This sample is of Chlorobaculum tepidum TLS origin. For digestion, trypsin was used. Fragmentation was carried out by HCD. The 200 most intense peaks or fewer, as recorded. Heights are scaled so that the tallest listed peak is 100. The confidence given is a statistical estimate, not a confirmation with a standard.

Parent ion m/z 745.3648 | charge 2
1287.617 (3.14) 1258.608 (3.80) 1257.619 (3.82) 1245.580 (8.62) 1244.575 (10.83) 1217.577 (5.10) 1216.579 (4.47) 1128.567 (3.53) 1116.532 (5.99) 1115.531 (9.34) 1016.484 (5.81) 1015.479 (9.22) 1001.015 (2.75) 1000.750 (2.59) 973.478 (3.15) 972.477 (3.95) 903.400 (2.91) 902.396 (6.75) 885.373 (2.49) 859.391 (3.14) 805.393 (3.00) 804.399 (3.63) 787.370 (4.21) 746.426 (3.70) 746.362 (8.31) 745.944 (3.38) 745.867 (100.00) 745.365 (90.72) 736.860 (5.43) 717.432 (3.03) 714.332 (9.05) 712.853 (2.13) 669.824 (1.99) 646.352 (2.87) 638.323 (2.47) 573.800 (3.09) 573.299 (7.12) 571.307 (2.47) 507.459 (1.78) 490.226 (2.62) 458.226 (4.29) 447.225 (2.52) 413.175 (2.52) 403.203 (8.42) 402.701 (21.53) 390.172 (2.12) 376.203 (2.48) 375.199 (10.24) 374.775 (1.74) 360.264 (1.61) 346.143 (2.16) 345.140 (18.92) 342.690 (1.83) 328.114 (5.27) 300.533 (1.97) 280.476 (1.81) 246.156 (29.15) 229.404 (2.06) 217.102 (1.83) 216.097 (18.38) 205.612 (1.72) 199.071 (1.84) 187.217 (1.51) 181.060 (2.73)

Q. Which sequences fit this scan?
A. SQEIIDSARDEAR
Probability: 99%

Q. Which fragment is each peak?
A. 199.071 is b2-NH3, 216.097 is b2, 217.102 is b2 isotope, 246.156 is y2, 328.114 is b3-NH3, 345.140 is b3, 346.143 is b3 isotope, 375.199 is y3, 376.203 is y3 isotope, 402.701 is y7++, 403.203 is y7++ isotope, 458.226 is b4, 490.226 is y4, 571.307 is b5, 573.299 is y10++, 573.800 is y10++ isotope, 745.365 is p++, 745.867 is p++ isotope, 746.362 is p++ 2nd isotope, 787.370 is y7-NH3, 804.399 is y7, 902.396 is y8-NH3, 903.400 is y8-NH3 isotope, 1015.479 is y9-NH3, 1016.484 is y9-NH3 isotope, 1115.531 is b10, 1116.532 is b10 isotope, 1128.567 is y10-NH3, 1216.579 is a11, 1217.577 is a11 isotope, 1244.575 is b11, 1245.580 is b11 isotope